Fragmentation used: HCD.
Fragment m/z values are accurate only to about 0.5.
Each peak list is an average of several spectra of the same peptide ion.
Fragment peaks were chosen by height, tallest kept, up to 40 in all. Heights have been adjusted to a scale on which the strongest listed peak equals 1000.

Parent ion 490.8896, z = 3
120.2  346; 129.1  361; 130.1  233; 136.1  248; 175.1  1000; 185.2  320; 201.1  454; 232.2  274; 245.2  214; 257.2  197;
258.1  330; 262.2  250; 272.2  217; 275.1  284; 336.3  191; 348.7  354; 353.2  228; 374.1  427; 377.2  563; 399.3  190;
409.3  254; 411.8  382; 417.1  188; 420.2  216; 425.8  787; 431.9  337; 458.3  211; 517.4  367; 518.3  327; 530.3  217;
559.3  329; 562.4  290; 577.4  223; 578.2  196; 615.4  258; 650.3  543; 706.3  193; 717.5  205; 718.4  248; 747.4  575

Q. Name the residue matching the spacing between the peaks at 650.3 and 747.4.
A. The distance between the peaks is 97.1, which fits the residue mass of proline (P), 97.1.

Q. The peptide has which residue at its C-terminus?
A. Arginine, written R.

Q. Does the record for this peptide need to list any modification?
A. Yes. On the peptide: carbamidomethylation on C8.

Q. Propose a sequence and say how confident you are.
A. {"SQHHSFPC[Carbamidomethyl]ISDR": 0.99}

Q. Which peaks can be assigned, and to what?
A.
y1 175.1
y6 747.4
y3 377.2
y5 650.3
y6²⁺ 374.1
F immonium 120.2
b3 353.2
b5 577.4
y2-H2O 272.2
b6-H2O 706.3

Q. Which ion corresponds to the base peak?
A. The annotation at m/z 175.1 is y1, which stands for the last residue (R), charge 1+.

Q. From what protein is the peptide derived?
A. Defensin-like protein 2 (P81009), residues 7 to 18.

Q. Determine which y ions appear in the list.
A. y1, y3, y5 and y6.